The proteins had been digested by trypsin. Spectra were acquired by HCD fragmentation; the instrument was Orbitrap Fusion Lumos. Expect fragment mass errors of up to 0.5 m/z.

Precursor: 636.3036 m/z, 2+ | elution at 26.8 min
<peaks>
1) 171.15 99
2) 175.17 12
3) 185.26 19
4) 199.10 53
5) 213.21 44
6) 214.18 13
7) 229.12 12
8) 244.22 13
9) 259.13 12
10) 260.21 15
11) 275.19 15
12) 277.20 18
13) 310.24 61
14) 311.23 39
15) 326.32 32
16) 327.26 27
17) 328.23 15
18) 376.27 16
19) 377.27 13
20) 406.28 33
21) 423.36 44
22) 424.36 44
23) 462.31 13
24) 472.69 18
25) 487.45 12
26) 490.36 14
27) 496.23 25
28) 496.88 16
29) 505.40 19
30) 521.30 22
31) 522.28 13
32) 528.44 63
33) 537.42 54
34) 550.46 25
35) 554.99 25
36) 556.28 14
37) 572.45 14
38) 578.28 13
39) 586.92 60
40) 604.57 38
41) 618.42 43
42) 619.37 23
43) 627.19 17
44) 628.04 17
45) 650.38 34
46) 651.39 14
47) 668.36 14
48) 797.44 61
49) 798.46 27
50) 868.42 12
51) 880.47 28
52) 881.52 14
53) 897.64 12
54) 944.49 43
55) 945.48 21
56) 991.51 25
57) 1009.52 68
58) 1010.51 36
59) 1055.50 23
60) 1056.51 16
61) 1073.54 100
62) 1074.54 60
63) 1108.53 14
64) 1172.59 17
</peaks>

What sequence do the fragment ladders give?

A neutral mass of 1270.593 Da follows from the precursor at m/z 636.3036 with charge 2+.

From the C-terminus, the y series, with water plus one proton (19.018) as its origin:
y2 275.19: +256.17 = possibly K/Q + K/Q
y3 406.28: +131.09 = M
y4 521.30: +115.02 = D
y5 650.38: +129.08 = E
y6 797.44: +147.06 = F
y7 944.49: +147.05 = possibly F, or M(+15.99)
y8 1073.54: +129.05 = E
y9 1172.59: +99.05 = V
End of the y ladder to MH+: 99.01 = V

The b series is read from the N-terminus and starts from a proton (1.007):
b2 199.10: +198.09 = a gap that may be P + T, or V + V (this step gives no order)
b3 328.23: +129.13 = E

From these steps alone: VVE(147.05 Da)FEDM(256.17 Da).

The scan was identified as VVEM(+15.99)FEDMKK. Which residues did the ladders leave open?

- M(+15.99): calculated 147.035, observed 147.05
- KK: calculated 256.190, observed 256.17
Whole peptide: calculated 1270.594 Da, measured 1270.593.

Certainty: high, 99%
Fragment assignments:
275.19	y2 +KK
406.28	y3 +M
521.30	y4 +D
650.38	y5 +E
797.44	y6 +F
944.49	y7 +M(+15.99)
472.69	y7++
1073.54	y8 +E
537.42	y8++
1172.59	y9 +V
586.92	y9++
199.10	b2 +VV
328.23	b3 +E
1055.50	y8-H2O
310.24	b3-H2O
1108.53	b9-NH3
171.15	a2
651.39	y5 13C
798.46	y6 13C
945.48	y7 13C
1074.54	y8 13C